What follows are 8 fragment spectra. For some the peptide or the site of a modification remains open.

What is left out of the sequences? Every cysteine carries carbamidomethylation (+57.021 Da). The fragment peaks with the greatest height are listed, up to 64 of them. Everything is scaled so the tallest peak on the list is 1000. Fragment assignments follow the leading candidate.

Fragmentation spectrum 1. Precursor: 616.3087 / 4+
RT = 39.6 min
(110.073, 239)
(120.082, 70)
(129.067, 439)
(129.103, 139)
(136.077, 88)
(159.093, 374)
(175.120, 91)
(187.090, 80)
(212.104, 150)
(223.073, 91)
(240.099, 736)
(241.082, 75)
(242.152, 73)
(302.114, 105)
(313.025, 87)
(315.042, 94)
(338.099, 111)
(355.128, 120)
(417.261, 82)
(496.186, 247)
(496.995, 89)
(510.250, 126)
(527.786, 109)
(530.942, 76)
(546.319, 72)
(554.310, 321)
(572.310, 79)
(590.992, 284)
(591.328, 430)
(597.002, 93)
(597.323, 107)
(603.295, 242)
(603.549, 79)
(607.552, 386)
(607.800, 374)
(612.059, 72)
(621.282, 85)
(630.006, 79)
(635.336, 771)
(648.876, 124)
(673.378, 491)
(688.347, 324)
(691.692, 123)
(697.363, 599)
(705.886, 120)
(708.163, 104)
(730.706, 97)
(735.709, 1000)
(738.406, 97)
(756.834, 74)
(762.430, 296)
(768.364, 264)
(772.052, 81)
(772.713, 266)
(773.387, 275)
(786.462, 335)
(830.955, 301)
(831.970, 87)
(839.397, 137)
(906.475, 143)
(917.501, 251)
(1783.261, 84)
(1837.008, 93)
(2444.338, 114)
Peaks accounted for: 110.07 (H immonium) | 159.09 (W immonium) | 240.10 (b2-18) | 241.08 (b2-17) | 355.13 (b3-18) | 527.79 (y8(2+)) | 554.31 (y13(3+)) | 597.00 (y14(3+)) | 612.06 (parent-17(4+)) | 635.34 (y15(3+)) | 673.38 (y5) | 697.36 (y16(3+)) | 705.89 (y11(2+)) | 735.71 (y17(3+)) | 762.43 (y12(2+)) | 786.46 (y6) | 830.96 (y13(2+)) | 917.50 (y7)
Possible identities:
* EQDWDQHLDKLHMLQ(deam)QKRI 50%
* EQDWDQHLDKLHMLQQ(deam)KRI 40%
The doubt is over which residue is modified.

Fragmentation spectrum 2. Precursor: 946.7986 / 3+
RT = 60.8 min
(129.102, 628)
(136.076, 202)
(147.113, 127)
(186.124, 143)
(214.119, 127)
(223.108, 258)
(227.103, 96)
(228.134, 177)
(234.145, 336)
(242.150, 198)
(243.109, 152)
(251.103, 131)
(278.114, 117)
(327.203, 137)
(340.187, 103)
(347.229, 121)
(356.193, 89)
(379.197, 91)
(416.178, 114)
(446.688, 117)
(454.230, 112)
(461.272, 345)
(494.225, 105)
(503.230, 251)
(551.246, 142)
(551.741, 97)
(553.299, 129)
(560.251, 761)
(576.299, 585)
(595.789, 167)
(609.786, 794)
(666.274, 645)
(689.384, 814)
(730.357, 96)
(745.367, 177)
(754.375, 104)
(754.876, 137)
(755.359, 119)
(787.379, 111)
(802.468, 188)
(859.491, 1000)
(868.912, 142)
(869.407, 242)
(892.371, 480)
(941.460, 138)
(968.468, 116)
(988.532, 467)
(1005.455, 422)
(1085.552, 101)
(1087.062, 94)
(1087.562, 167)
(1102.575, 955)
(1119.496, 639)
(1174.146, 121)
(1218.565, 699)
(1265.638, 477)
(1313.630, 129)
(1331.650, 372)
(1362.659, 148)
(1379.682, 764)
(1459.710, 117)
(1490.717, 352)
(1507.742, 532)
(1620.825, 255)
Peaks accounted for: 129.10 (y1-18) | 136.08 (Y immonium) | 147.11 (y1) | 186.12 (internal NV-28) | 214.12 (internal NV) | 223.11 (a2) | 227.10 (internal PE) | 228.13 (internal LN) | 234.15 (y2) | 242.15 (internal IQ) | 243.11 (internal QN) | 251.10 (b2) | 278.11 (internal NY) | 327.20 (internal LNV) | 340.19 (internal PEL) | 347.23 (y3) | 356.19 (internal IQN) | 379.20 (b3) | 416.18 (internal KN(deam)GD) | 446.69 (b8(2+)) | 454.23 (internal PELN) | 461.27 (y4) | 494.23 (b4) | 503.23 (b9(2+)) | 551.25 (b5) | 551.74 (b10-17(2+)) | 553.30 (internal PELNV) | 560.25 (b10(2+)) | 576.30 (y5) | 609.79 (b11(2+)) | 666.27 (b6) | 689.38 (y6) | 730.36 (b13(2+)) | 745.37 (y13-18(2+)) | 754.38 (y13(2+)) | 754.88 (y13(2+) M+1) | 787.38 (b14(2+)) | 802.47 (y7) | 859.49 (y8) | 868.91 (b15(2+)) | 869.41 (b15(2+) M+1) | 892.37 (b8) | 988.53 (y9) | 1005.46 (b9) | 1085.55 (y10-17) | 1087.06 (y19(2+)) | 1087.56 (y19(2+) M+1) | 1102.58 (y10) | 1119.50 (b10) | 1218.57 (b11) | 1265.64 (y11) | 1313.63 (b12-18) | 1331.65 (b12) | 1362.66 (y12-17) | 1379.68 (y12) | 1459.71 (b13) | 1490.72 (y13-17) | 1507.74 (y13) | 1620.83 (y14)
Possible identities:
* SYKN(deam)GDPELNVIQNYNEGIIDNLSK 99%
Elemental formula: C123H192N32O45
Mass error: +0.7 ppm

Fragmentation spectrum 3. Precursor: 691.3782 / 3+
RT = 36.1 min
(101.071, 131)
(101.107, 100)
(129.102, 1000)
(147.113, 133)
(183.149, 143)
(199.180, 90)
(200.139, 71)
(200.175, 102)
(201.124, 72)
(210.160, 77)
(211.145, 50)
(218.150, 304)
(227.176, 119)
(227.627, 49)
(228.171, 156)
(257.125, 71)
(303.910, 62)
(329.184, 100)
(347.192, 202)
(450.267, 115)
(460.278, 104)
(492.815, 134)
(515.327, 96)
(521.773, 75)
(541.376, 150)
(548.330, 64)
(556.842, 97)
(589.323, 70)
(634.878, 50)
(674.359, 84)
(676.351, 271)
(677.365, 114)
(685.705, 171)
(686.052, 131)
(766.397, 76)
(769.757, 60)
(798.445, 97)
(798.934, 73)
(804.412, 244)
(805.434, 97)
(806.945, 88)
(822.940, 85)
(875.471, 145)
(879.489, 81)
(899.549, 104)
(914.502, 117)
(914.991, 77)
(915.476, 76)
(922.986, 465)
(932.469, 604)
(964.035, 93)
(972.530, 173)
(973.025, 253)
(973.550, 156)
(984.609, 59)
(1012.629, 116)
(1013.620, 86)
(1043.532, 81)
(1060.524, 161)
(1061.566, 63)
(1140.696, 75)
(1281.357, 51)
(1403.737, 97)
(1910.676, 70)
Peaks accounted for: 101.07 (Q immonium) | 101.11 (a1) | 129.10 (y1-18) | 147.11 (y1) | 199.18 (internal LL-28) | 200.14 (y2-18) | 200.18 (a2) | 201.12 (y2-17) | 210.16 (b2-18) | 211.15 (b2-17) | 218.15 (y2) | 227.18 (internal LL) | 228.17 (b2) | 257.13 (internal QGA) | 329.18 (y3-18) | 347.19 (y3) | 450.27 (b8(2+)) | 460.28 (y4) | 541.38 (b5) | 589.32 (y5) | 676.35 (y6) | 685.71 (parent-17(3+)) | 766.40 (y14(2+)) | 804.41 (y7) | 806.95 (b15(2+)) | 822.94 (y15(2+)) | 922.99 (y17(2+)) | 932.47 (y9) | 972.53 (y18(2+)) | 973.03 (y18(2+) M+1) | 1060.52 (y10)
Possible identities:
* KVSLLKDDLQGAQSEIEAK 99%
Elemental formula: C89H154N24O32
Mass error: -1.6 ppm

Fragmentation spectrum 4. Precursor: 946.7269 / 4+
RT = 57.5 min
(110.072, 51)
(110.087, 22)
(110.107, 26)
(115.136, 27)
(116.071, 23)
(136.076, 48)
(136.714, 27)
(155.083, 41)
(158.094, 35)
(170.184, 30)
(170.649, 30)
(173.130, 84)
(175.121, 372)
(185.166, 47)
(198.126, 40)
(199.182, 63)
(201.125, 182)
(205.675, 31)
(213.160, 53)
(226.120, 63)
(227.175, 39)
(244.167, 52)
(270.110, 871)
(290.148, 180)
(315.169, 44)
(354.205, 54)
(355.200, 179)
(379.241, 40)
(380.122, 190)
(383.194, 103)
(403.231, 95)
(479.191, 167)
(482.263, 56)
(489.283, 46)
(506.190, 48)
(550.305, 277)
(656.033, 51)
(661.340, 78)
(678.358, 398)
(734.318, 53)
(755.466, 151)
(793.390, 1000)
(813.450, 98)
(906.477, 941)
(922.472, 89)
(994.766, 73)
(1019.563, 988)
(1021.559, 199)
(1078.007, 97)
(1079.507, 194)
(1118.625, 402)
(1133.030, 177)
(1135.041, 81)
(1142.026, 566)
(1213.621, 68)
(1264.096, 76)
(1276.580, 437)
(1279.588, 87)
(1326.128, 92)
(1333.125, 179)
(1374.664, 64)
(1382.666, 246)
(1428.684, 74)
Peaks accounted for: 110.07 (H immonium) | 155.08 (internal PG) | 158.09 (y1-17) | 173.13 (internal VT-28) | 175.12 (y1) | 185.17 (internal VI-28) | 198.13 (internal QP-28) | 199.18 (internal II-28) | 201.13 (internal VT) | 213.16 (internal VI) | 226.12 (internal QP) | 227.18 (internal II) | 270.11 (internal PGD) | 290.15 (y2) | 383.19 (internal PGDI) | 403.23 (y3) | 482.26 (internal PGDIV) | 550.31 (y4) | 661.34 (y5-17) | 678.36 (y5) | 793.39 (y6) | 906.48 (y7) | 1019.56 (y8) | 1118.63 (y9) | 1374.66 (b25-17(2+))
Possible identities:
* (ac)-EGCTHVIVTTACGSLREEIQPGDIVIIDQFIDR 90%
Elemental formula: C162H263N45O55S2
Mass error: +4.7 ppm

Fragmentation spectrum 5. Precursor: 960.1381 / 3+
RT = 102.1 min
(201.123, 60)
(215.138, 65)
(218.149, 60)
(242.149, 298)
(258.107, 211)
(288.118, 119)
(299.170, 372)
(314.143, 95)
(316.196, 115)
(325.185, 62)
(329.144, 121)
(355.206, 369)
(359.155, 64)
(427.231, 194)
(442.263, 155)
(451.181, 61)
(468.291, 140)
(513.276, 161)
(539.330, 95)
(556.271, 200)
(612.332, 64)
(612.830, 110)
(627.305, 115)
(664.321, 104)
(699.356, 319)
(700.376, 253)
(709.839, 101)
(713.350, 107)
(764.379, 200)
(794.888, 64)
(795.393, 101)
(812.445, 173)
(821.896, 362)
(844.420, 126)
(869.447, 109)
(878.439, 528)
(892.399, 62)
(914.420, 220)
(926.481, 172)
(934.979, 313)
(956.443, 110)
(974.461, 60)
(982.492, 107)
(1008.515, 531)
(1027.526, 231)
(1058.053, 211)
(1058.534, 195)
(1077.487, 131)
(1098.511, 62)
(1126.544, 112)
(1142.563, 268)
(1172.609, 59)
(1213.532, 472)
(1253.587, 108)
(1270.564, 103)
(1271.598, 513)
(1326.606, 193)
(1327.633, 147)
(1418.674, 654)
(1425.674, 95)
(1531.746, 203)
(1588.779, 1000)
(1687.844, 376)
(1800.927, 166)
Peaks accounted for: 201.12 (y2-17) | 218.15 (y2) | 242.15 (internal LQ) | 258.11 (internal QE) | 329.14 (internal QEA) | 355.21 (y3) | 468.29 (y4) | 539.33 (y5) | 627.31 (y11-18(2+)) | 699.36 (y6) | 709.84 (y12(2+)) | 794.89 (y14(2+)) | 795.39 (y14(2+) M+1) | 812.45 (y7) | 844.42 (y15(2+)) | 926.48 (y8) | 982.49 (y17(2+)) | 1027.53 (y9) | 1142.56 (y10) | 1253.59 (y11-18) | 1271.60 (y11) | 1326.61 (y23(2+)) | 1418.67 (y12) | 1531.75 (y13) | 1588.78 (y14) | 1687.84 (y15) | 1800.93 (y16)
Possible identities:
* (ac)-ALQEACEAYLVGLFEDTNLCAIHAK 90%
Elemental formula: C126H196N32O41S2
Mass error: +8.6 ppm

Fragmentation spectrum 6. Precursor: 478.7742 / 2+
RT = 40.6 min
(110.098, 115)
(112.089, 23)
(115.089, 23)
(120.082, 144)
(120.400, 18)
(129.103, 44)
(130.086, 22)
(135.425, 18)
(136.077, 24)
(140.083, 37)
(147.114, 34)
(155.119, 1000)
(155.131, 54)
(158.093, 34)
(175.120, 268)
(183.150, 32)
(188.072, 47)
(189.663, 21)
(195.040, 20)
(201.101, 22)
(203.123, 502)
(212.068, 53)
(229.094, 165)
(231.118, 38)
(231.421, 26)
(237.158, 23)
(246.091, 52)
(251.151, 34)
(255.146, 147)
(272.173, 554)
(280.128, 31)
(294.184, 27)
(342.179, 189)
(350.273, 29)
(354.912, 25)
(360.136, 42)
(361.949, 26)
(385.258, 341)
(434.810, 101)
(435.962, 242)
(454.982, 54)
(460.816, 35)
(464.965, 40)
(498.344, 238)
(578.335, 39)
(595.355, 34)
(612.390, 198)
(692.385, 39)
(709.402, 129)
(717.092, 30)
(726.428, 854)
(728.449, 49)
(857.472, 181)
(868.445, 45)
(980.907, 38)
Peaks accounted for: 112.09 (R-17 immonium) | 158.09 (y1-17) | 175.12 (y1) | 201.10 (internal NN-28) | 203.12 (a2) | 229.09 (internal NN) | 231.12 (b2) | 246.09 (internal MN) | 255.15 (y2-17) | 272.17 (y2) | 342.18 (internal NNL) | 360.14 (internal MNN) | 385.26 (y3) | 498.34 (y4) | 595.36 (y5-17) | 612.39 (y5) | 709.40 (y6-17) | 726.43 (y6) | 857.47 (y7)
Possible identities:
* VMNNLLPR 70%
* VMNNILPR 25%
I/L variants: identical fragment masses.

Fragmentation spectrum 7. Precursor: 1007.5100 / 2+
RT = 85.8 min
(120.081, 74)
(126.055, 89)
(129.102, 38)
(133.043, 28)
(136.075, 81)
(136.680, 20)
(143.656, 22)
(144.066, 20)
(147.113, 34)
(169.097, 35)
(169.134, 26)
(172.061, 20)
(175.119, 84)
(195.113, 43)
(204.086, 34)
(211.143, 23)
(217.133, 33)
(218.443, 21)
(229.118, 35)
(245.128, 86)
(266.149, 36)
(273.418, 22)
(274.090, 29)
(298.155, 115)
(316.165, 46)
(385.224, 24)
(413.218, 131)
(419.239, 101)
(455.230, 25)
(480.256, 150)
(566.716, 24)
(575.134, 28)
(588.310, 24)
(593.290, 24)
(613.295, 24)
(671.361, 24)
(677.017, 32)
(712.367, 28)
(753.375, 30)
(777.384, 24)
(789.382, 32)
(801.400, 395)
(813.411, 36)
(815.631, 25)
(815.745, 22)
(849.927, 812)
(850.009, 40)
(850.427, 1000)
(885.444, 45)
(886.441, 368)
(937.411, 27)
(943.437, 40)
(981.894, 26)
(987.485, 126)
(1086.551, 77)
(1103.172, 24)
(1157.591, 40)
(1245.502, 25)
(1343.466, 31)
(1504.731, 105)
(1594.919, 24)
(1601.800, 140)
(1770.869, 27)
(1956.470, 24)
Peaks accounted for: 120.08 (F immonium) | 136.08 (Y immonium) | 169.10 (internal PA) | 175.12 (y1) | 195.11 (internal PP) | 217.13 (a2) | 245.13 (b2) | 266.15 (internal PAP) | 298.16 (b3-18) | 316.17 (b3) | 385.22 (a4) | 413.22 (b4) | 455.23 (internal PPPY) | 480.26 (y4) | 613.30 (internal PPPYSA) | 789.38 (y7) | 801.40 (y15(2+)) | 849.93 (y16(2+)) | 850.43 (y16(2+) M+1) | 885.44 (y17(2+)) | 886.44 (y8) | 987.49 (y9) | 1086.55 (y10) | 1157.59 (y11) | 1504.73 (y14) | 1601.80 (y15)
Possible identities:
* FPAPPPYSAVTPPPDAFSR 99%
Elemental formula: C96H136N22O26
Mass error: +2.9 ppm

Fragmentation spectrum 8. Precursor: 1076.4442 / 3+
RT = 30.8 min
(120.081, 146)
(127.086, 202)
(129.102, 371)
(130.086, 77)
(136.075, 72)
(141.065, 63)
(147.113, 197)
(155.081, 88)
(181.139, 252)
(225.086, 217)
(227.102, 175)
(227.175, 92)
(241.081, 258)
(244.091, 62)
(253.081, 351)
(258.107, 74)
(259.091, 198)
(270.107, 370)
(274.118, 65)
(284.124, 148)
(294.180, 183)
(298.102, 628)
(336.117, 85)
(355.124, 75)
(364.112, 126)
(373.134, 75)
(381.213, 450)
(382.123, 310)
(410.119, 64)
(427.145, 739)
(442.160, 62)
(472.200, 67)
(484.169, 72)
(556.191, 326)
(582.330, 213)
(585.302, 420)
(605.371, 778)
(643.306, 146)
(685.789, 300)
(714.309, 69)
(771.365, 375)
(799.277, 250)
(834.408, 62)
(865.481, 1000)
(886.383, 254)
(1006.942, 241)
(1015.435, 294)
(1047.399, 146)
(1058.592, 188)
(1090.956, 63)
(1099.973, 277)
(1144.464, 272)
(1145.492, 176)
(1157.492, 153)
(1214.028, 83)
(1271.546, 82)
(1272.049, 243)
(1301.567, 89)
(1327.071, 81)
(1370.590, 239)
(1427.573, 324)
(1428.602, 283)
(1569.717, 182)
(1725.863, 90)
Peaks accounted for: 120.08 (F immonium) | 129.10 (y1-18) | 130.09 (y1-17) | 147.11 (y1) | 244.09 (internal GEG) | 284.12 (internal EGP) | 294.18 (y2) | 355.12 (internal EQD-18) | 373.13 (internal EQD) | 381.21 (y3) | 472.20 (internal QDLD) | 585.30 (y5) | 685.79 (y12(2+)) | 714.31 (y13(2+)) | 771.37 (y7) | 886.38 (y8) | 1006.94 (y19(2+)) | 1015.44 (y9) | 1090.96 (y21-18(2+)) | 1099.97 (y21(2+)) | 1144.46 (y10) | 1157.49 (y22(2+)) | 1214.03 (y23(2+)) | 1271.55 (y24(2+)) | 1272.05 (y24(2+) M+1) | 1327.07 (y25-17(2+)) | 1370.59 (y12) | 1427.57 (y13)
Possible identities:
* (ac)-QEEEQDLDGEKGPSSEGPEEEDGEGFSFK 99%
Elemental formula: C134H195N33O60
Mass error: -3.5 ppm

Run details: Sample source (organism): Homo sapiens. Fragmentation type: HCD.